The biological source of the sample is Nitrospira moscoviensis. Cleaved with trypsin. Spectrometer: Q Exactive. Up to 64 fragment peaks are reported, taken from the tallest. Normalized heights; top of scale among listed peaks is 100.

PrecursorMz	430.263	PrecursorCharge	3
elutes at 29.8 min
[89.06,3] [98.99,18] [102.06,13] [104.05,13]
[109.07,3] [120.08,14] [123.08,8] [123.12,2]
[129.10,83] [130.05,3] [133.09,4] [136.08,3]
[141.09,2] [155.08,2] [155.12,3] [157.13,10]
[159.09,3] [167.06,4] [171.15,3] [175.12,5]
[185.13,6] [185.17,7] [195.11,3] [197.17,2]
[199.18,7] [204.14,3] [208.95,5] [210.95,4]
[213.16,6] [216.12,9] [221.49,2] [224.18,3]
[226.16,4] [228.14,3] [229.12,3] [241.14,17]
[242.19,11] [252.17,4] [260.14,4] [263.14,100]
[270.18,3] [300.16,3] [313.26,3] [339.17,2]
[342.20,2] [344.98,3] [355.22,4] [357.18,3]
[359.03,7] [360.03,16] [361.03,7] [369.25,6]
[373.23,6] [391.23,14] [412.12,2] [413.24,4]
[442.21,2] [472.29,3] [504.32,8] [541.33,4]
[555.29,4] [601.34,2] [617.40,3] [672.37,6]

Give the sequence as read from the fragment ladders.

A neutral mass of 1287.767 Da follows from the precursor at m/z 430.263 with charge 3+.

y series (read from the C-terminus; start 19.018, water plus a proton):
y2 263.14: +244.12 = a mass that would fit F + P, or L/I + M
y3 391.23: +128.09 = K
y4 504.32: +113.09 = L/I
y5 617.40: +113.08 = L/I
Delta mass, final y ion to intact peptide (MH+): 671.37 = an unresolved gap

Take a proton (1.007) as the start and read the b series from the N-terminus:
b2 260.14: +259.13 = a mass that would fit K + M
b3 373.23: +113.09 = L/I
b4 472.29: +99.06 = V
b5 601.34: +129.05 = E
b6 672.37: +71.03 = A

Combined: [259.13]LVEALLK[244.12]. These steps give only the mass of each gap. Mass does not tell L from I, so L stands for either.

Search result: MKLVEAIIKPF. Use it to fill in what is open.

259.13 = MK (calculated 259.135)
244.12 = PF (calculated 244.121)
The peptide's calculated mass is 1287.762 Da.

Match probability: 0.99
Ion assignments:
* 263.14 = y2
* 120.08 = F immonium
* 391.23 = y3
* 102.06 = E immonium
* 104.05 = M immonium
* 504.32 = y4
* 373.23 = b3
* 672.37 = b6
* 260.14 = b2
* 413.24 = internal-LVEA
* 355.22 = b3-H2O
* 228.14 = b4-NH3^2
* 472.29 = b4
* 300.16 = internal-VEA
* 617.40 = y5
* 601.34 = b5
* 342.20 = internal-LVE